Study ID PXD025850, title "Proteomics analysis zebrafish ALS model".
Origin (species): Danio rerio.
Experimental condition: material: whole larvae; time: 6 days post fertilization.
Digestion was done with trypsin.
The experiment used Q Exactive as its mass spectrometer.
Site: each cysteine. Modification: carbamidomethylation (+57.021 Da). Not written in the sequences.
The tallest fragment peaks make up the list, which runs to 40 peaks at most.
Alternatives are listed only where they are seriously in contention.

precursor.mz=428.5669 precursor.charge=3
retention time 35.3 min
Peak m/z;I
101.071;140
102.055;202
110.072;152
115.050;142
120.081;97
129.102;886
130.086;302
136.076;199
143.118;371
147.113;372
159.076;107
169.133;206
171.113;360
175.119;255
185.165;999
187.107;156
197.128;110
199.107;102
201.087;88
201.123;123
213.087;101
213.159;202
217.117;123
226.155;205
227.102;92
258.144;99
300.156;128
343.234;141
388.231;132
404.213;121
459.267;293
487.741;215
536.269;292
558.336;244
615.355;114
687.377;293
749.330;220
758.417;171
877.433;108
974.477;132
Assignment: VIPPKTEDGAEK (firm)
Theoretical neutral mass: 1282.6769 Da
Share of listed intensity explained: 47%
Cleavages seen: 6 of 11
Protein match: Hypoxia up-regulated protein 1 (hyou1, Q7ZUW2)
Protein positions: 922-933
Organism: Danio rerio
Neutral mass: 1282.679 Da
Fragment matches:
- a2, 185.165
- y1-H2O, 129.102
- y1, 147.113
- y1-NH3, 130.086
- y10++, 536.269
- y7, 749.330
- y9++, 487.741
- imm(E), 102.055
- b2, 213.159
- y9, 974.477
- y4, 404.213
- y8, 877.433
- y2-H2O, 258.144
Probably mixed in: VAEVAAAAR/2 at m/z 429.25, with b2 171.113, y1 175.119, b3 300.156, y4 388.231, y5 459.267, y6 558.336, y7 687.377, y8 758.417